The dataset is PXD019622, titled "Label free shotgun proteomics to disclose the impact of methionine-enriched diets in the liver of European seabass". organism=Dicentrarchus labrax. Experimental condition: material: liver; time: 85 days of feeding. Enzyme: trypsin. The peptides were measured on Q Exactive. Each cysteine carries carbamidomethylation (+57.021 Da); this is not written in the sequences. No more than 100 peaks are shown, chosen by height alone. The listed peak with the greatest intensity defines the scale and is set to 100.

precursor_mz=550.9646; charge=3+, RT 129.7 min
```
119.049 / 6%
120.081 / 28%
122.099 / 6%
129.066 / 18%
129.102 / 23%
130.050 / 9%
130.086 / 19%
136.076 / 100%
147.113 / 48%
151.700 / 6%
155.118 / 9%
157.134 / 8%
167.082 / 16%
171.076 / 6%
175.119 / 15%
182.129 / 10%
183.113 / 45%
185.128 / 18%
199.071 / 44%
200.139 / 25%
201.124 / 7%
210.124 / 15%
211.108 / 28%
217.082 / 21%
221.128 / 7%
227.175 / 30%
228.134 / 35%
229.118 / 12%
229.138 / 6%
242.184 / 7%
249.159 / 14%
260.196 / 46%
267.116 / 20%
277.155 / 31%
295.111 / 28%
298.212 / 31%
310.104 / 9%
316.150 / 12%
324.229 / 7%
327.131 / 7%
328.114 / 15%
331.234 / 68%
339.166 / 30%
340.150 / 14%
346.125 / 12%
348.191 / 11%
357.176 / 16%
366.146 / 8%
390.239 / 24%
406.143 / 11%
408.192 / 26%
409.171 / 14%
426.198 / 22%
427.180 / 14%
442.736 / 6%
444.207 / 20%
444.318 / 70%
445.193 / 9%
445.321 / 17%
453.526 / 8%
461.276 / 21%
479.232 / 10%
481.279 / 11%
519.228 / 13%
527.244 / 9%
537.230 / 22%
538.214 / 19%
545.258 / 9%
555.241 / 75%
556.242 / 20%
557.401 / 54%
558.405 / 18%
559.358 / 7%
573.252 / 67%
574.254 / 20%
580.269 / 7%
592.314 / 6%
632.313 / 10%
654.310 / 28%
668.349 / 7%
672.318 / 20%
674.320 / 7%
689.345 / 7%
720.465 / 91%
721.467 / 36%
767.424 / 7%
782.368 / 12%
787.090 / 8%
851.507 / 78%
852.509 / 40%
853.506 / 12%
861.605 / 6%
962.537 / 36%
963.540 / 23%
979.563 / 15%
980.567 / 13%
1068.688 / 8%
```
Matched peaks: y1 +K at 147.113, y2 +L at 260.196, y3 +A at 331.234, y4 +L at 444.318, y5 +L at 557.401, y6 +Y at 720.465, y7 +M at 851.507, y8 +Q at 979.563, b2 +QV at 228.134, b3 +E at 357.176, b4 +S at 444.207, b5 +E at 573.252, b6 +V at 672.318, y1-H2O at 129.102, y1-NH3 at 130.086, y2-H2O at 242.184, y8-NH3 at 962.537, b2-H2O at 210.124, b2-NH3 at 211.108, b3-H2O at 339.166, b3-NH3 at 340.150, b4-H2O at 426.198, b4-NH3 at 427.180, b5-H2O at 555.241, b6-H2O at 654.310, b7-H2O at 782.368, a2 at 200.139, a5 at 545.258, LA-CO internal at 157.134, LA internal at 185.128, ES-H2O internal at 199.071, VE-CO internal at 201.124, ES internal at 217.082, LL internal at 227.175, VE internal at 229.118, YL-CO internal at 249.159, MY-CO internal at 267.116, YL internal at 277.155, MY internal at 295.111, LLA internal at 298.212, VES internal at 316.150, ESE-H2O internal at 328.114, ESE internal at 346.125, YLL internal at 390.239, MYL internal at 408.192, VESE internal at 445.193, YLLA internal at 461.276, immonium Y at 136.076, b2 isotope at 229.138, y4 isotope at 445.321, b5-H2O isotope at 556.242, y5 isotope at 558.405, b5 isotope at 574.254, y6 isotope at 721.467, y7 isotope at 852.509, y7 2nd isotope at 853.506, y8-NH3 isotope at 963.540, y8 isotope at 980.567
Likeliest peptide: QVESEVQMYLLALK
Chance of being right: 0.99
Mods: none; Formula: C74H123N17O23S; Error: +1.3 ppm; Matched intensity: 80%; Cleavages seen: 12 of 13; Protein: Vitellogenin domain-containing protein (mttp, A0A8C4DHA7); Protein's organism: Dicentrarchus labrax; Observed mass: 1649.872 Da